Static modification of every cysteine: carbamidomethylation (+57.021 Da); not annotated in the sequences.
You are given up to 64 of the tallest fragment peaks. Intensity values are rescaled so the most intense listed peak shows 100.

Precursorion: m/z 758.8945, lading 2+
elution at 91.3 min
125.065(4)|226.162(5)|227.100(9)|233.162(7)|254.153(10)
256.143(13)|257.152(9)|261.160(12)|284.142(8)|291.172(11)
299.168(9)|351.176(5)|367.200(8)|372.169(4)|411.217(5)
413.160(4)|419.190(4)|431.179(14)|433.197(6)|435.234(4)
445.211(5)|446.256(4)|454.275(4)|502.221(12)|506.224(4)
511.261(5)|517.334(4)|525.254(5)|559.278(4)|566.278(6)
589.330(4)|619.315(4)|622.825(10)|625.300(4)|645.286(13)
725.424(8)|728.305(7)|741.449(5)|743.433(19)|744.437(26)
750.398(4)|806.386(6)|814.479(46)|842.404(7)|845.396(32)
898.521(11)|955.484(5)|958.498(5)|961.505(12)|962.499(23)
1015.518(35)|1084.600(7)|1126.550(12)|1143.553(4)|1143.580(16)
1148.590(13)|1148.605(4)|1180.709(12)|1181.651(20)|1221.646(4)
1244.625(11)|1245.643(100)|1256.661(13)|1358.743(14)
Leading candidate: FILQGISLPEEDR - fairly confident, 90%
Error: -12.4 ppm
Neutral mass: 1515.774 Da
Ions assigned: 233.16 a2 | 261.16 b2 | 419.19 y3 | 645.29 y5 | 750.40 precursor-NH3++ | 845.40 y7 | 958.50 y8 | 1015.52 y9 | 1126.55 y10-NH3 | 1143.55 y10 | 1256.66 y11

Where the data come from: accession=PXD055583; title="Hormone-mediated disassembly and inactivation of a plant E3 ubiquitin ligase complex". The sample under study is from Arabidopsis thaliana. Proteolysis was carried out with trypsin. Spectra were acquired on TripleTOF 5600.